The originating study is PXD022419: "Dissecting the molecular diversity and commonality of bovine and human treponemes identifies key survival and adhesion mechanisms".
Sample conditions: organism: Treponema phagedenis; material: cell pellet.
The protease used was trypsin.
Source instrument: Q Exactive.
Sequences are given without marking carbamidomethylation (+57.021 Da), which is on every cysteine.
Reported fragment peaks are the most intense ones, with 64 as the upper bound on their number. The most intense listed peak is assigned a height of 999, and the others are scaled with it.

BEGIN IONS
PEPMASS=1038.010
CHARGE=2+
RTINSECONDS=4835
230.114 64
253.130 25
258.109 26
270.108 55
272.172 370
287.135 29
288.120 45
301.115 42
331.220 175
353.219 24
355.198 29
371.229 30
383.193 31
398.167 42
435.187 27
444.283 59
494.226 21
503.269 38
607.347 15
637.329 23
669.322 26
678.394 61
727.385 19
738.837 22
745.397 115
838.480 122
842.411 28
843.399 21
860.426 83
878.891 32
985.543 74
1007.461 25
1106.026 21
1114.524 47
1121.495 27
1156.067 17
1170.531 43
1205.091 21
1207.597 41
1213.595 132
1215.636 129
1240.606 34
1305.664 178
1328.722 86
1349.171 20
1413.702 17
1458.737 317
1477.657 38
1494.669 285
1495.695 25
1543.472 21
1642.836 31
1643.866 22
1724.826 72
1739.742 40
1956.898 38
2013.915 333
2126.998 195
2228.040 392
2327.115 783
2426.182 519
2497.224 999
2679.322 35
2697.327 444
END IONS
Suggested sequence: GNEMTDVLTEFPQLIDPR [probable, 90%]
Modifications: none
Chemical formula: C90H143N23O31S
Calculated mass: 2074.0041 Da
Backbone bonds with an ion: 7 of 17
Labelled peaks: y2 (272.172), y10 (1215.636), y7 (838.480), y11 (1328.722), y8 (985.543), b3 (301.115), y14 (1643.866)
Apparently also in the isolation window: GETQSLAVVTLGTVFDEQVYDDIEGDRR, charge 3, m/z 1038.17; its peaks: b3 (288.120), y2 (331.220), y4 (503.269), y6 (745.397), y7 (860.426), y16 (1956.898), y17 (2013.915), y18 (2126.998), y19 (2228.040), y20 (2327.115), y21 (2426.182), y22 (2497.224), y24 (2697.327)